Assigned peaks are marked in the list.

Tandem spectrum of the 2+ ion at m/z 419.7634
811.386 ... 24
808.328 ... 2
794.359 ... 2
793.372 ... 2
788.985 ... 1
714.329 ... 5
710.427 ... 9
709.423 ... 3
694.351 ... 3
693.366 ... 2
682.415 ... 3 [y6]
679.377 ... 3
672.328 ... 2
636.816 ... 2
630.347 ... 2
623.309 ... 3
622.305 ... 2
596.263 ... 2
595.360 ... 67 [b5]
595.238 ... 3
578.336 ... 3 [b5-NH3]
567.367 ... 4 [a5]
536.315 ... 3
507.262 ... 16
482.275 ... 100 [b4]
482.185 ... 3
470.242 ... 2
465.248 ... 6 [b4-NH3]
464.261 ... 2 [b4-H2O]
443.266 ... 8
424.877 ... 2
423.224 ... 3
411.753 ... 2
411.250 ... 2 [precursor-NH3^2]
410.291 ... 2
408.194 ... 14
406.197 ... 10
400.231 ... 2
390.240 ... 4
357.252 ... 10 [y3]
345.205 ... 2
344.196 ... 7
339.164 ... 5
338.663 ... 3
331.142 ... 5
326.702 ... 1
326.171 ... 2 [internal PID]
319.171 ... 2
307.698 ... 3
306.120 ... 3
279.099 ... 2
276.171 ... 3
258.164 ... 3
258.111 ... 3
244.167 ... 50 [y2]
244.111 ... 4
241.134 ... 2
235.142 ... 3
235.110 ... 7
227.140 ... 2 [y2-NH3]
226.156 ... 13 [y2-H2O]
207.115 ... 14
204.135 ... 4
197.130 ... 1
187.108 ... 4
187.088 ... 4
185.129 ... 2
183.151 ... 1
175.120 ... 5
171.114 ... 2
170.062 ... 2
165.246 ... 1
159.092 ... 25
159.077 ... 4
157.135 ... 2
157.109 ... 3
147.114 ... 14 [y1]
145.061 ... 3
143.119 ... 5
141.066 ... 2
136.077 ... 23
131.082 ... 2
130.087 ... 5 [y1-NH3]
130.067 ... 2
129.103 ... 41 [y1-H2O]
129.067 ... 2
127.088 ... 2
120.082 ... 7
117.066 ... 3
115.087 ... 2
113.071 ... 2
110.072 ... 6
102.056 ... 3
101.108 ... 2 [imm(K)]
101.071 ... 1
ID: RPIDIPK
Estimated probability: 0.98
Lower-ranked matches: nothing close
Modified residues: none
Monoisotopic mass: 837.5072 Da
Mass error: +6.0 ppm
Cleavages seen: 4 of 6
Protein match: Polysaccharide deacetylase (C3Y92_14265, A0A4P6HNT7)
Protein positions: 103-109

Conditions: Sample conditions: material: cells; genotype: wild type; treatment: electron donor: methanol; dose: 20 mM; medium: sulfate basal medium with cobalt and vitamin B12; time: mid-exponential phase. Protease used: trypsin. The peptide ions were fragmented by HCD; the mass spectrometer was Orbitrap Exploris 480.